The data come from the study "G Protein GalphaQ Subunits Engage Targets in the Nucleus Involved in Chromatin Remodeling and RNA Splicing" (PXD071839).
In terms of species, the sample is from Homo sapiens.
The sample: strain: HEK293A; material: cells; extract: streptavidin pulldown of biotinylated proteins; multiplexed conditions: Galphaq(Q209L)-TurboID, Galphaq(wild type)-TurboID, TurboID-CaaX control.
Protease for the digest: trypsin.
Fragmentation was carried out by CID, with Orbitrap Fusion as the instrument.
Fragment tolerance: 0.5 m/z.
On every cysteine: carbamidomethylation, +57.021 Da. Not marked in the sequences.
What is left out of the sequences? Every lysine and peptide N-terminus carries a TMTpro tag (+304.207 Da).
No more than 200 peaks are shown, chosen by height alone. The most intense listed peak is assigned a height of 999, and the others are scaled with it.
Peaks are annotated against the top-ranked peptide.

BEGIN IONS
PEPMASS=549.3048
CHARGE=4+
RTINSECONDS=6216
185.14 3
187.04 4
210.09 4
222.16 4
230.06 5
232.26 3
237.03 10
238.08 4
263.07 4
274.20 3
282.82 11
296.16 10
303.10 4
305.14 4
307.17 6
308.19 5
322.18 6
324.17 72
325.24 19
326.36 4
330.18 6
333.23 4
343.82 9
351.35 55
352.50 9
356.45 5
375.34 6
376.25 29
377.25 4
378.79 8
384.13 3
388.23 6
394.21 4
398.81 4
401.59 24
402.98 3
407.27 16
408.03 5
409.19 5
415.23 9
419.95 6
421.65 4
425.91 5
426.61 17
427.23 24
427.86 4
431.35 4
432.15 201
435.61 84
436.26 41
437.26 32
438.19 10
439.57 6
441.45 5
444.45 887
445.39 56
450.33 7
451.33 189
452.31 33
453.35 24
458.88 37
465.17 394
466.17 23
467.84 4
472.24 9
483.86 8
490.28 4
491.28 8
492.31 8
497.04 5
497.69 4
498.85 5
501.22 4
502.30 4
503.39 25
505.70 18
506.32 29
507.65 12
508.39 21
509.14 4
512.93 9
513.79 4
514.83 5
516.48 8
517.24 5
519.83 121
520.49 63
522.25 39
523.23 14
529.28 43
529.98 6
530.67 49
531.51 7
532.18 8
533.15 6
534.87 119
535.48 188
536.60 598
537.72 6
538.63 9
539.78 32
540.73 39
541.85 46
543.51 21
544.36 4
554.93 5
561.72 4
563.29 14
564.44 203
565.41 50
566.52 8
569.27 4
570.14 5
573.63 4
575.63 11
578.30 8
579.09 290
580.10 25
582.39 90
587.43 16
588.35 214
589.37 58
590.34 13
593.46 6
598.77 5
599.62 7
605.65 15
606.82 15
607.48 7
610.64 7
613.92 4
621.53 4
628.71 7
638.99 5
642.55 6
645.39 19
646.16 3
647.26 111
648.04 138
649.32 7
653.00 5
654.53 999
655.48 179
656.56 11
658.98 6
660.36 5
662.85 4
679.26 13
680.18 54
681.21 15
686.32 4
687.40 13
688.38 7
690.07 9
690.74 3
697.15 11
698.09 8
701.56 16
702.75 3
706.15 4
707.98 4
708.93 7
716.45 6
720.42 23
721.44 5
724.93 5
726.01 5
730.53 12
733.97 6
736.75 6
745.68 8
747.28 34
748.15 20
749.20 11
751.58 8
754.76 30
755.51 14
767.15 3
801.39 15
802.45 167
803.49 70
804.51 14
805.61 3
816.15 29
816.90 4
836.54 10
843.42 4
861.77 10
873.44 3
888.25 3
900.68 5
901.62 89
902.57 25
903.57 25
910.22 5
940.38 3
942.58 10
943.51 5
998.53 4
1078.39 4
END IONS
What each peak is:
ion	m/z
b10++	654.53
y4++	444.45
y11+++	536.60
y9+++	465.17
y7++	579.09
b3+	588.35
y2+	564.44
y8+++	432.15
y1+	451.33
b5+	802.45
b7++	519.83
y8++	647.26
b13+++	582.39
b6+ or y13-NH3++	901.62
b5+ isotope	803.49
b3+ isotope	589.37
y3++	351.35
y2+ isotope	565.41
y1+ isotope	452.31
b12++	816.15
b1+	376.25
b1+ isotope	377.25
Possible peptides:
#1 APDVDVHGPDWHLK - confident, 99%
Modified residues: only the fixed ones; Elemental formula: C88[13C]14H154N22[15N]4O27; Precursor error: +3.3 ppm; Intensity explained: 64%; Backbone bonds with an ion: 9 of 13; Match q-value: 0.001; Protein: Neuroblast differentiation-associated protein AHNAK (AHNAK, Q09666); Precursor neutral mass: 2193.190 Da; Residues whose order the peaks leave open: P2-D3, V4-D5, G8-D10